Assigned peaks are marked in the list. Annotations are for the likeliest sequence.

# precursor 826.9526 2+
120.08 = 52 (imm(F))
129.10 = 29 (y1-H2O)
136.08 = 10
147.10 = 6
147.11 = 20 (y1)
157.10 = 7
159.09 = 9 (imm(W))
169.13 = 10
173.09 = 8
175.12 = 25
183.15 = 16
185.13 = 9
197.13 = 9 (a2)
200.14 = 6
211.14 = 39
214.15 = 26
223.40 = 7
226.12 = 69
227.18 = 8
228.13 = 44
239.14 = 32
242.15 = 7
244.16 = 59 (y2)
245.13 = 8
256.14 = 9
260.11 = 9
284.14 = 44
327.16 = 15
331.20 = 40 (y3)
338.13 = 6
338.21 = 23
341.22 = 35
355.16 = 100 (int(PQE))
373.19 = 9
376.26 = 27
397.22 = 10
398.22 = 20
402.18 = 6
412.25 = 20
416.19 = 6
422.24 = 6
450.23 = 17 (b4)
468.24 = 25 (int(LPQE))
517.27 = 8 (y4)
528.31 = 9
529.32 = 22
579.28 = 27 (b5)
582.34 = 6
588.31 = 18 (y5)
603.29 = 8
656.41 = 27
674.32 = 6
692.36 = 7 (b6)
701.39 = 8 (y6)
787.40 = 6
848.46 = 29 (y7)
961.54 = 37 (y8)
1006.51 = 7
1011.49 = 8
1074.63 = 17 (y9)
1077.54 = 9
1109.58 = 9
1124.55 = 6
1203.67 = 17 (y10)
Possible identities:
1) [Gln->pyro-Glu]-QLPQEIIFLAWSPK | near certain, 99%
Mods: cyclisation to pyroglutamate on the N-terminus
Molecular formula: C81H121N17O20
Theoretical neutral mass: 1651.8974 Da
Share of listed intensity explained: 43%
Bonds covered: 10 of 13
Precursor neutral mass: 1651.891 Da
Residues whose order the peaks leave open: Q1-Q4

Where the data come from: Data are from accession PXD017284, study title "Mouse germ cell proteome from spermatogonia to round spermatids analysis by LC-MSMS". Origin (species): Mus musculus. Conditions of this sample: material: male germ cells; fraction: fraction 5. The digesting enzyme was trypsin. Measured on Q Exactive HF (HCD).